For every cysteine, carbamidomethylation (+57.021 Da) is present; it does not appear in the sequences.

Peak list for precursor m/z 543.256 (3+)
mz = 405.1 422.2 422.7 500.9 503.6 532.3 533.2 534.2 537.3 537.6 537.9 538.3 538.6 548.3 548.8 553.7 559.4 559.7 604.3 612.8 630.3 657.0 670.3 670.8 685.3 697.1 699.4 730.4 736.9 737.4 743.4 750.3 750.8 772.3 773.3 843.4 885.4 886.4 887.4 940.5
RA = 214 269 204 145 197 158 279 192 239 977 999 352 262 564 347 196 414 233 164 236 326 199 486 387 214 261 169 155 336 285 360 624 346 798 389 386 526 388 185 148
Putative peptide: KCDEPILSNRSGDH (99%)
Modifications: only the fixed ones
Molecular formula: C65H106N22O25S
Monoisotopic mass: 1626.7420 Da
Matched intensity: 45%
Backbone bonds with an ion: 9 of 13
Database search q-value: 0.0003
Peptide ends: one end was not made by the enzyme
Peak identities:
533.2	b4
537.6	precursor-H2O³⁺
548.3	y10²⁺
612.8	y11²⁺
630.3	b5
670.3	y12²⁺
685.3	y6
736.9	b13²⁺
743.4	b6
750.3	y13²⁺
772.3	y7
773.3	y7 13C
885.4	y8

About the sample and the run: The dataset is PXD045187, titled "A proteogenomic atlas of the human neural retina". The sample was taken from Homo sapiens. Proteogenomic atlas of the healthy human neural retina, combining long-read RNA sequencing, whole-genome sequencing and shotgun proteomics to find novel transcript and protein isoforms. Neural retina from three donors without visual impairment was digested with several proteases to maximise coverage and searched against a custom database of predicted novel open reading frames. Recorded for this sample: material: neural retina; clinical group: healthy (no visual impairment). Digest: chymotrypsin. Mass spectrometer used: timsTOF Pro 2. Fragment masses are of low resolution, good to about 0.5 m/z.